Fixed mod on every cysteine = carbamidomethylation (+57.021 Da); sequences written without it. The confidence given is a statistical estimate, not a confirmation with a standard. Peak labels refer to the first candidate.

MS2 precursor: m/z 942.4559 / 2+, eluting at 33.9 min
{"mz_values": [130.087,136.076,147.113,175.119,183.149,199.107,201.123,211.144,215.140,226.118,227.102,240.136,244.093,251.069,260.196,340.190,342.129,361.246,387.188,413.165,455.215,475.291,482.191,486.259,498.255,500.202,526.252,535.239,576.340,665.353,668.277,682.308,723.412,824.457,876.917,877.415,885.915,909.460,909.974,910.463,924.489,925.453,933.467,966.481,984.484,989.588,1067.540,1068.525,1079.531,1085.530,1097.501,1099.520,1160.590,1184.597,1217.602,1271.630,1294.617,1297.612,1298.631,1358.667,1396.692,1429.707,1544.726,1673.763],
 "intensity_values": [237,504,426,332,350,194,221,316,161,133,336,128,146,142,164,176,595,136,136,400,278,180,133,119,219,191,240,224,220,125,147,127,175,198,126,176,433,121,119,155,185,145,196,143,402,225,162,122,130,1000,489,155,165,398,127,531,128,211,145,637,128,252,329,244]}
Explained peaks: 147.113 -> y1 +K; 260.196 -> y2 +L; 361.246 -> y3 +T; 475.291 -> y4 +N; 576.340 -> y5 +T; 723.412 -> y6 +F; 824.457 -> y7 +T; 984.484 -> y8 +C; 1085.530 -> y9 +T; 1184.597 -> y10 +V; 1271.630 -> y11 +S; 1358.667 -> y12 +S; 1429.707 -> y13 +A; 1544.726 -> y14 +D; 1673.763 -> y15 +E; 885.915 -> y16(2+) +P; 211.144 -> b2 +LP; 340.190 -> b3 +E; 455.215 -> b4 +D; 526.252 -> b5 +A; 130.087 -> y1-NH3; 966.481 -> y8-H2O; 1067.540 -> y9-H2O; 876.917 -> y16-H2O(2+); 877.415 -> y16-NH3(2+); 682.308 -> b7-H2O; 183.149 -> a2; 498.255 -> a5; 933.467 -> precursor-H2O(2+); 199.107 -> int PE-CO; 215.140 -> int TL; 227.102 -> int PE; 342.129 -> int PED; 413.165 -> int PEDA; 500.202 -> int PEDAS
Peptide candidates:
* LPEDASSVTCTFTNTLK, very high, 99%
PTMs: only the fixed ones
Molecular formula: C80H130N20O30S
Calculated monoisotopic mass: 1882.8982 Da
Precursor mass error: -0.5 ppm
Explained intensity: 66%
Bond coverage: 16 of 16
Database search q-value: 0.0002
Likely co-fragmented peptide: VTDAVVTVPAYFNDSQR/2 at m/z 941.47, with 175.119 -> y1; 201.123 -> b2; 387.188 -> b4; 486.259 -> b5; 1097.501 -> y9; 1297.612 -> y11; 1396.692 -> y12

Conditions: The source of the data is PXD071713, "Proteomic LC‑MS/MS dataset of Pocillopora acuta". The sample was obtained from Pocillopora acuta. Sample conditions: material: whole larvae (pool of 10); time: planula larva. Proteolytic enzyme: trypsin. Fragmentation by HCD; spectra measured on Q Exactive HF.